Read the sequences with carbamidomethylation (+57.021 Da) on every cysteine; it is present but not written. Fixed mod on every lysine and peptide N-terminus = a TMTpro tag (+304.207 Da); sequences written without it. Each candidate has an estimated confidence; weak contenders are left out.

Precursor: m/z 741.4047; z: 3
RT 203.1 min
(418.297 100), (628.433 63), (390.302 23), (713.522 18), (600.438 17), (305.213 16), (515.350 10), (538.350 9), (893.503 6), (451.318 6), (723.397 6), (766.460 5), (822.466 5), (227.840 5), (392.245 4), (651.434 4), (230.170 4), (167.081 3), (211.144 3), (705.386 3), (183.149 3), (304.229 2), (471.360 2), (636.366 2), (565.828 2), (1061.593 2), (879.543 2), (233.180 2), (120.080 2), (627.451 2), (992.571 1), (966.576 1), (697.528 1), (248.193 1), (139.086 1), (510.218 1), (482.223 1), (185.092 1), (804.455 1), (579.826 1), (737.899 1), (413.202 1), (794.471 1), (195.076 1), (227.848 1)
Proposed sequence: SPFSVAVS(+79.97)PSLDLSK (0.99)
Intensity explained: 22%
Backbone bonds with an ion: 12 of 14
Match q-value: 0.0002
Source protein: Filamin-A (FLNA, P21333)
Residues: 959-973
Observed mass: 2221.192 Da
Order not shown by the fragments: P2-F3, S8-P9
Ion assignments: 120.080 = Imm-F, 305.213 = intact tag, 392.245 = b1, 451.318 = y1, 538.350 = y2, 636.366 = b3, 651.434 = y3, 705.386 = b4-H2O, 723.397 = b4, 766.460 = y4, 794.471 = a5, 804.455 = b5-H2O, 822.466 = b5, 879.543 = y5, 893.503 = b6, 966.576 = y6, 992.571 = b7, 1061.593 = b8-H3PO4

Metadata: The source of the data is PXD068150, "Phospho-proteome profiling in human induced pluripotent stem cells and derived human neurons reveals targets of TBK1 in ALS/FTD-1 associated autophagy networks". The specimen is from Homo sapiens. The sample: method: TMTpro 18-plex, Orbitrap HCD MS2. The protease used was trypsin. Fragmentation by HCD.